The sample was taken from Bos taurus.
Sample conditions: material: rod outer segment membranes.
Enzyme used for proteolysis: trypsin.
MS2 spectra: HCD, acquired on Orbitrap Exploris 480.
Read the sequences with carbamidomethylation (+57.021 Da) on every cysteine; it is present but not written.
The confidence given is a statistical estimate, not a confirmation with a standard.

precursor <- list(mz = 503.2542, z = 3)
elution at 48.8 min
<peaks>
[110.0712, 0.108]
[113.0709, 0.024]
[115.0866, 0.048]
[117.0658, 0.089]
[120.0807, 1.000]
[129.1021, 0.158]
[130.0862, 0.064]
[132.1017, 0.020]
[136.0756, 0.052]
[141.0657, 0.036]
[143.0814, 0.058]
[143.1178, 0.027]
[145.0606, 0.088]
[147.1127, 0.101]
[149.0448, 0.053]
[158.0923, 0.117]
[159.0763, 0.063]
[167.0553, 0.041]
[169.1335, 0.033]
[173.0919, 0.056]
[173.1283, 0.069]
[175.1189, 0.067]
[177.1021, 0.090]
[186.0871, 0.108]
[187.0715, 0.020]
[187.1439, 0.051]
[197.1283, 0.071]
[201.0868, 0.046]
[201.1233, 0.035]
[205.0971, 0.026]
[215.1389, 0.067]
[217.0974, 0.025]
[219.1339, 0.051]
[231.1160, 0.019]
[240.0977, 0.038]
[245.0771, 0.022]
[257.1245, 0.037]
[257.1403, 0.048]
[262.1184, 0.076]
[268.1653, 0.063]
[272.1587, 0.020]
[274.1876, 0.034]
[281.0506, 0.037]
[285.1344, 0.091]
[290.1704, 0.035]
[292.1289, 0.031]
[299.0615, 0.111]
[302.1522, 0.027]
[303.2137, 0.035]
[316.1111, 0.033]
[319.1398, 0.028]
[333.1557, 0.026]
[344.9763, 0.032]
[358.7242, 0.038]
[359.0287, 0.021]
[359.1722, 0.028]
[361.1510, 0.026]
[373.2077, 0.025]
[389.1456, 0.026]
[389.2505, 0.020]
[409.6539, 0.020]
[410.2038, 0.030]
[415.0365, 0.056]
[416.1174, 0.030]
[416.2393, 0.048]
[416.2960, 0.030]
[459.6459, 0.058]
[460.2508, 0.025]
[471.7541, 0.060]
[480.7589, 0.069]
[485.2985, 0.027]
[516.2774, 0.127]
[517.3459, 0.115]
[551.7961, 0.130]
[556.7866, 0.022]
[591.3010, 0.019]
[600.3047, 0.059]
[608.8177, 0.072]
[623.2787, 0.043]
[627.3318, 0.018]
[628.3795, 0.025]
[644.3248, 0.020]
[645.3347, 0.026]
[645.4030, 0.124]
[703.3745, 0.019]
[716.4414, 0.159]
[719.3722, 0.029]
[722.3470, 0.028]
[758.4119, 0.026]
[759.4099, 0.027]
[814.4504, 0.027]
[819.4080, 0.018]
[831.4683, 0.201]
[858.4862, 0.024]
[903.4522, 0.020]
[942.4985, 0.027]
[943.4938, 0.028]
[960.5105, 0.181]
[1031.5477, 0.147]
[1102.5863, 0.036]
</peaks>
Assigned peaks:
  147.1127 y1 +K
  303.2137 y2 +R
  416.2960 y3 +L
  517.3459 y4 +T
  645.4030 y5 +Q
  716.4414 y6 +A
  358.7242 y6^2+
  831.4683 y7 +D
  416.2393 y7^2+
  960.5105 y8 +E
  480.7589 y8^2+
  1031.5477 y9 +A
  516.2774 y9^2+
  1102.5863 y10 +A
  551.7961 y10^2+
  608.8177 y11^2+ +N
  145.0606 b2 +SG
  292.1289 b3 +F
  129.1021 y1-H2O
  130.0862 y1-NH3
  628.3795 y5-NH3
  942.4985 y8-H2O
  471.7541 y8-H2O^2+
  600.3047 y11-NH3^2+
  389.1456 b4-NH3
  117.0658 a2
  115.0866 internal AA-CO
  143.0814 internal AA
  158.0923 internal NA-CO
  159.0763 internal DA-CO
  173.0919 internal AE-CO
  177.1021 internal GF-CO
  186.0871 internal NA
  187.0715 internal DA
  187.1439 internal TL-CO
  197.1283 internal TL-H2O
  201.0868 internal AE
  205.0971 internal GF
  215.1389 internal TL
  245.0771 internal ED
  257.1245 internal NAA
  262.1184 internal FN
  316.1111 internal AED
  319.1398 internal GFN
  333.1557 internal FNA
  120.0807 imm(F)
  943.4938 y8-H2O iso1
Suggested sequence: SGFNAAEDAQTLRK
Confidence in the match: confident
Elemental formula: C63H102N20O23
Matched intensity: 69%
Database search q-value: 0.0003
Protein: Annexin A4 (ANXA4, P13214)
Location: 12-25